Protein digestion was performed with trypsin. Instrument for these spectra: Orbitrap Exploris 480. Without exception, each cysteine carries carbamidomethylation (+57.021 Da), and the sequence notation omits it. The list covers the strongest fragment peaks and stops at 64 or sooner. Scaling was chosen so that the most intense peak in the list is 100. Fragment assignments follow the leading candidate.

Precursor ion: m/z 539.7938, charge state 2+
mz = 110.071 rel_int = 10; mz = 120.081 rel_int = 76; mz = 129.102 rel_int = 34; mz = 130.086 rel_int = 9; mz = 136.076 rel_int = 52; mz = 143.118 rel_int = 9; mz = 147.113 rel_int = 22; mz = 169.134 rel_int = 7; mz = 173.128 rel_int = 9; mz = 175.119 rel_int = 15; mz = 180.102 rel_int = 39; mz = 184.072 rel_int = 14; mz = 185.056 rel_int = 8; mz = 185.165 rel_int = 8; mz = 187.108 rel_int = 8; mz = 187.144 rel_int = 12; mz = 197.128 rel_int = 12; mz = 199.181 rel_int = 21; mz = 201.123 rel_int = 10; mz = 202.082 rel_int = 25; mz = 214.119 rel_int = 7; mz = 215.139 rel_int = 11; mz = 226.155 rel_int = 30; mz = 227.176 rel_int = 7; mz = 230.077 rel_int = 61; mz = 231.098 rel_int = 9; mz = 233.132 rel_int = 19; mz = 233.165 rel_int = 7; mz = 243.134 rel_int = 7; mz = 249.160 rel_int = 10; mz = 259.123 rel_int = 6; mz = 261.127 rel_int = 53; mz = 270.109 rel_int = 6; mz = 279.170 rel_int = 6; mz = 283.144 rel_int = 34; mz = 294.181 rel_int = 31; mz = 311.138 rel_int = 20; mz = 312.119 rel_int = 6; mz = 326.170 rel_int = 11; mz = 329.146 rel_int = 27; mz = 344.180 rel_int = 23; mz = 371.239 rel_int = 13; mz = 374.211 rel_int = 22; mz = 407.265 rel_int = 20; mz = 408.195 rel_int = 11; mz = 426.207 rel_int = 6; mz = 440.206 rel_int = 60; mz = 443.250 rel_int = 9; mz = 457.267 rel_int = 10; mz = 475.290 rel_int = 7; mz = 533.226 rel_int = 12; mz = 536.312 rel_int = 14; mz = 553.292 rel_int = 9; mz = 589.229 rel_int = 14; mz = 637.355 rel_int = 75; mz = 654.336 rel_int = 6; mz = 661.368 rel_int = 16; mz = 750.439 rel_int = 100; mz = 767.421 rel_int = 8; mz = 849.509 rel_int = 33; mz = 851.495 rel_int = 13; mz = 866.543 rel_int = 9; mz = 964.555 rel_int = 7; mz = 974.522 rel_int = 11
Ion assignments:
y1 147.113
y2 294.181
y3 407.265
y4 536.312
y5 637.355
y6 750.439
y7 849.509
b2 230.077
b3 329.146
y1-H2O 129.102
y1-NH3 130.086
b3-H2O 311.138
b3-NH3 312.119
a2 202.082
internal IT-CO 187.144
internal IT-H2O 197.128
internal IT 215.139
internal TE 231.098
internal EL 243.134
internal ITE-H2O 326.170
internal ITE 344.180
internal VITE 443.250
internal ITEL 457.267
imm. F 120.081
Putative peptide: NDVITELFK (prob. 0.99)
Mods: none | Elemental formula: C49H79N11O16 | Calculated monoisotopic mass: 1077.5706 Da | Error: +2.2 ppm | Share of listed intensity explained: 51% | Backbone bonds with an ion: 7 of 8 | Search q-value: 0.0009 | Measured neutral mass: 1077.573 Da | Residues whose order the peaks leave open: N1-D2